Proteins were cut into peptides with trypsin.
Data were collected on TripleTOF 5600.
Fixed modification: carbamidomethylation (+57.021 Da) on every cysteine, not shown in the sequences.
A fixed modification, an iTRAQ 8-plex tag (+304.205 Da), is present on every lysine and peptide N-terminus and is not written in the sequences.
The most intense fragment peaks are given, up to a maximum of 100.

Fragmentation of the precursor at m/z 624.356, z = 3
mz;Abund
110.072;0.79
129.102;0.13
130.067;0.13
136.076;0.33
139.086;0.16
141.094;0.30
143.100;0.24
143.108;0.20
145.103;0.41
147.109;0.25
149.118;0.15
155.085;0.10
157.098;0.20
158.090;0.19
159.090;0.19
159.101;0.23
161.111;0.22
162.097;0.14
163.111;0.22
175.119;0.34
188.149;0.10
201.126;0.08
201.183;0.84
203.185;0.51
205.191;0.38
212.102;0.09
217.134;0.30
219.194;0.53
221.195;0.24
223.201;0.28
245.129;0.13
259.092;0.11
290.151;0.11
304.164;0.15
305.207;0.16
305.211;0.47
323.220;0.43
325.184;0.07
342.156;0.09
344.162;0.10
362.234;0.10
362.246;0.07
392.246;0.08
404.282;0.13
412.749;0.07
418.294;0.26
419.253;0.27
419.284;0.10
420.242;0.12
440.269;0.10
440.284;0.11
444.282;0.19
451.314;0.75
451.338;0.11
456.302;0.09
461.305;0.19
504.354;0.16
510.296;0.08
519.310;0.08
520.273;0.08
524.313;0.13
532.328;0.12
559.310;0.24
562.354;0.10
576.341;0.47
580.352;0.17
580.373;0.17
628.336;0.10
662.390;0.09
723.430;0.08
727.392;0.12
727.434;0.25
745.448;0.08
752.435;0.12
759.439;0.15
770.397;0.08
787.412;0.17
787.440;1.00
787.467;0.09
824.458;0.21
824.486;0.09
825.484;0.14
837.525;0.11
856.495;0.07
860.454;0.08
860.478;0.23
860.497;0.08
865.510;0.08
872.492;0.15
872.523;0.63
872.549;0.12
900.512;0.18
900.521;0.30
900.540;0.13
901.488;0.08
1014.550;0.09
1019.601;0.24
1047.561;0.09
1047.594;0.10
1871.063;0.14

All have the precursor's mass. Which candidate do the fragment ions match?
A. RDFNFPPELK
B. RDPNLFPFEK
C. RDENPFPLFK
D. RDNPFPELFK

Selected: B, RDPNLFPFEK.

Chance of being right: 0.99
Peak labels: 305.211 whole tag; 412.749 y(4)²⁺; 451.314 y(1); 461.305 b(1); 559.310 b(2)-NH3; 562.354 y(2)-H2O; 576.341 b(2); 580.352 y(2); 727.434 y(3); 759.439 a(4); 770.397 b(4)-NH3; 787.440 b(4); 824.486 y(4); 872.523 a(5); 900.521 b(5); 1019.601 a(6); 1047.594 b(6); 1871.063 parent